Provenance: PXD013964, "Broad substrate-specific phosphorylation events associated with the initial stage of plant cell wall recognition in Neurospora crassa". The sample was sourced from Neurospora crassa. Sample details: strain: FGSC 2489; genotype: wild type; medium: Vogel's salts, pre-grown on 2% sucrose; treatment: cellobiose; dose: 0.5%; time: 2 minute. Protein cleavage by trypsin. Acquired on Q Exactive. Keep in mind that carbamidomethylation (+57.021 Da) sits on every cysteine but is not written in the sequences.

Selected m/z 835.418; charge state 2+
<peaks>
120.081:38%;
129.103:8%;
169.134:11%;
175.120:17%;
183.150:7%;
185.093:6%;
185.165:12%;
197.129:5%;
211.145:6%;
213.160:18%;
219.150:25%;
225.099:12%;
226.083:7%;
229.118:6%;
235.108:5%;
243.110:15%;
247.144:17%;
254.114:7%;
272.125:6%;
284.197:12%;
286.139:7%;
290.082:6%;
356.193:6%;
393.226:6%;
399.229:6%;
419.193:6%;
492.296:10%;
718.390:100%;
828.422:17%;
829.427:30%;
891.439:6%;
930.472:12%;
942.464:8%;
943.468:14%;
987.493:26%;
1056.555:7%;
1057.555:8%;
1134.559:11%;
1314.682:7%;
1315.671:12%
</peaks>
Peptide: VFSTTFGPDPEVAFR
ID confidence: 0.99
Calculated monoisotopic mass: 1668.8148 Da | Backbone bonds with an ion: 8 of 14 | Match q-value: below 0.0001 | Taxon: Neurospora crassa | Order taken from the database: V1-F2, S3-T5, P8-D9, P10-E11, A13-F14
Ion assignments:
120.081,immonium F
175.120,y1
219.150,a2
229.118,int. EV
235.108,int. FS
247.144,b2
393.226,y3
492.296,y4
718.390,y6
930.472,y8
987.493,y9
1134.559,y10